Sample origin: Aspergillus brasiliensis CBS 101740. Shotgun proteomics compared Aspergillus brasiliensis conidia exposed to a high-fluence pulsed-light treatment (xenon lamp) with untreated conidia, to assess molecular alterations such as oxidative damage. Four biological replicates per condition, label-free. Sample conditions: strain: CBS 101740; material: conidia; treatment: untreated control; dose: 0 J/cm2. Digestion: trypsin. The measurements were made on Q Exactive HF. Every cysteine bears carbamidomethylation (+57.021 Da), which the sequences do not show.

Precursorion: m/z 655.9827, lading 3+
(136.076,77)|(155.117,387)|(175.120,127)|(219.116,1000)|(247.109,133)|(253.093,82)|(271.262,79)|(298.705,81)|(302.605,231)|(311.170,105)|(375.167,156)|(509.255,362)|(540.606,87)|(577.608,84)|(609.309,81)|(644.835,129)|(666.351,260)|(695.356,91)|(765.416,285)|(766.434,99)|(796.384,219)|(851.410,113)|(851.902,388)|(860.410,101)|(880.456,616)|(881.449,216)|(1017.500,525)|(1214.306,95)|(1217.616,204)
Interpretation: M[Oxidation]VQSDTASIHDVTVQYR - 99%
Monoisotopic mass: 1964.9262 Da
Explained intensity: 79%
Cleavages seen: 10 of 16
Protein: Nephrocystin 3-like N-terminal domain-containing protein (ASPBRDRAFT_211648, A0A1L9U3L0)
Residues: 1360-1376
Protein's organism: Aspergillus brasiliensis
Observed mass: 1964.926 Da
Interpreted peaks:
| m/z | ion |
|---|---|
| 136.076 | Y immonium |
| 175.120 | y1 |
| 219.116 | a2 |
| 247.109 | b2 |
| 253.093 | HD internal |
| 311.170 | b3-CH4SO |
| 375.167 | b3 |
| 509.255 | y8++ |
| 609.309 | y10++ |
| 644.835 | y11++ |
| 666.351 | y5 |
| 695.356 | y12++ |
| 765.416 | y6 |
| 796.384 | y14++ |
| 851.410 | y15-H2O++ |
| 851.902 | y15-NH3++ |
| 860.410 | y15++ |
| 880.456 | y7 |
| 1017.500 | y8 |
| 1217.616 | y10 |